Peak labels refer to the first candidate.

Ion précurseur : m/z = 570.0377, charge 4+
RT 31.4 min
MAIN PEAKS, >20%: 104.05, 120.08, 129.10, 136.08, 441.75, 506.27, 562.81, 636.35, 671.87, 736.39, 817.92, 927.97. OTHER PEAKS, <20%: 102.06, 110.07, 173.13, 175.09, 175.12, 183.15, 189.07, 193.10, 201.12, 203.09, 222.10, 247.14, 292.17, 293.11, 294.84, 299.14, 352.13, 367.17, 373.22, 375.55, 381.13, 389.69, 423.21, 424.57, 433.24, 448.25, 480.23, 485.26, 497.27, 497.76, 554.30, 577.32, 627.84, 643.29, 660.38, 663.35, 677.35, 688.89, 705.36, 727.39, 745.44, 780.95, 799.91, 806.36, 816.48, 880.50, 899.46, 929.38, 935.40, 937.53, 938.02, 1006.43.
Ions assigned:
102.06: immonium E
104.05: immonium M
110.07: immonium H
120.08: immonium F
136.08: immonium Y
175.12: y1
189.07: internal MG
292.17: b2
293.11: internal YE
294.84: y7^3+
352.13: internal MGY
373.22: y6^2+
375.55: y9^3+
423.21: b3
424.57: y10^3+
433.24: y7-17^2+
441.75: y7^2+
448.25: y11^3+
480.23: b4
497.27: y8-18^2+
497.76: y8-17^2+
506.27: y8^2+
554.30: y9-17^2+
562.81: y9^2+
627.84: y10-17^2+
636.35: y10^2+
643.29: b5
663.35: y11-17^2+
671.87: y11^2+
705.36: y17^3+
727.39: y12-18^2+
736.39: y12^2+
745.44: y6
806.36: b6
817.92: y13^2+
899.46: y14^2+
927.97: y15^2+
935.40: b7
1006.43: b8
Rank 1: YKMGYYEAFLEHAETLRR
Posterior probability: 0.99
Mods: none | Elemental formula: C104H153N27O29S | Share of listed intensity explained: 77% | Cleavages seen: 13 of 17 | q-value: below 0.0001 | From protein: Exodeoxyribonuclease III (xth, Q726D2) | Location: 124-141 | Organism: Nitratidesulfovibrio vulgaris | Observed mass: 2276.122 Da | Stretches of unproven order: A13-R17

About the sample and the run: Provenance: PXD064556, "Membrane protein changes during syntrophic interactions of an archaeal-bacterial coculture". Organisms in this study: Nitratidesulfovibrio vulgaris str. Hildenborough and Methanococcus maripaludis S2. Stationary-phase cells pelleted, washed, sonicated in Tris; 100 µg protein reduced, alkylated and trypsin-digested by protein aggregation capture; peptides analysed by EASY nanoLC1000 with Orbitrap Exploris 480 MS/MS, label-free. Sample conditions: material: whole cells; medium: CCMA medium, anaerobic, 37 °C; time: stationary phase. The digest was prepared with trypsin. The instrument was Orbitrap Exploris 480, and the fragmentation method was HCD.